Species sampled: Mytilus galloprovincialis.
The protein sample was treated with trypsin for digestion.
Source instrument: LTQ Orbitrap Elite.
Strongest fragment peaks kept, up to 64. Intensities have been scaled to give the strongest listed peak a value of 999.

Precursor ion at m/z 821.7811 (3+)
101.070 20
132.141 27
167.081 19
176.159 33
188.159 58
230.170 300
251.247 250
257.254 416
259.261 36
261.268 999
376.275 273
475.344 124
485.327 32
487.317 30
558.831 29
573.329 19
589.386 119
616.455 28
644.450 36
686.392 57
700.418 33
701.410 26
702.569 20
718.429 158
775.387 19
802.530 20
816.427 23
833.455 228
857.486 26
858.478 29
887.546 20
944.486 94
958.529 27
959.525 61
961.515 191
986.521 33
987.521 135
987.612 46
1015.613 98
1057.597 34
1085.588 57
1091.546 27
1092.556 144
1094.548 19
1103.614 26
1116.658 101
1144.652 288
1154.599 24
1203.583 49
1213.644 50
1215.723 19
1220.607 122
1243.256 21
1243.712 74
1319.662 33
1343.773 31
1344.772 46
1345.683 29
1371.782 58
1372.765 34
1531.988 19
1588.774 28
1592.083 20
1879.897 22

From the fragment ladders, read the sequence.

The precursor ion (m/z 821.7811, charge 3+) has a neutral mass of 2462.321 Da.

y-ion series, C-terminus onward, starting at 19.018 (water plus a proton):
y1 376.275: +357.257 = K(+229.16)
y2 475.344: +99.069 = V
y3 589.386: +114.042 = N
y4 718.429: +129.043 = E
y5 833.455: +115.026 = D
y6 961.515: +128.060 = Q
y7 1092.556: +131.041 = M
y8 1220.607: +128.051 = Q
Delta mass, final y ion to intact peptide (MH+): 1242.72 = a stretch of undetermined residues

b-ion series, N-terminus onward, starting at 1.007 (a proton):
b2 644.450: +643.443 = maybe G + K(+229.16), after taking off the terminal +229.16; order not shown
b4 887.546: +243.096 = maybe D + Q, or E + N, or G + W; order not shown
b5 1015.613: +128.067 = Q
b6 1144.652: +129.039 = E
b7 1243.712: +99.060 = V
b8 1371.782: +128.070 = Q

Result: <gap 643.443><gap 243.096>QEVQMQDENVK(tmt), incomplete where a mass is shown.

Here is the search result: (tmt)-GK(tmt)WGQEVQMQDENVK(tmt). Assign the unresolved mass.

- (tmt)-GK(tmt): calculated 643.442, observed 643.443
- WG: calculated 243.101, observed 243.096
Peptide mass: 2462.320 Da (calculated).

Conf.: very strong
Fragment assignments: 101.07 imm Q | 230.17 intact tag | 376.28 y1 | 475.34 y2 | 589.39 y3 | 616.46 a2 | 644.45 b2 | 686.39 b8++ | 700.42 y4-H2O | 701.41 y4-NH3 | 718.43 y4 | 802.53 a3 | 816.43 y5-NH3 | 833.46 y5 | 887.55 b4 | 944.49 y6-NH3 | 961.52 y6 | 987.61 a5 | 1015.61 b5 | 1092.56 y7 | 1116.66 a6 | 1144.65 b6 | 1203.58 y8-NH3 | 1215.72 a7 | 1220.61 y8 | 1243.71 b7 | 1343.77 a8 | 1344.77 a8 isotope | 1371.78 b8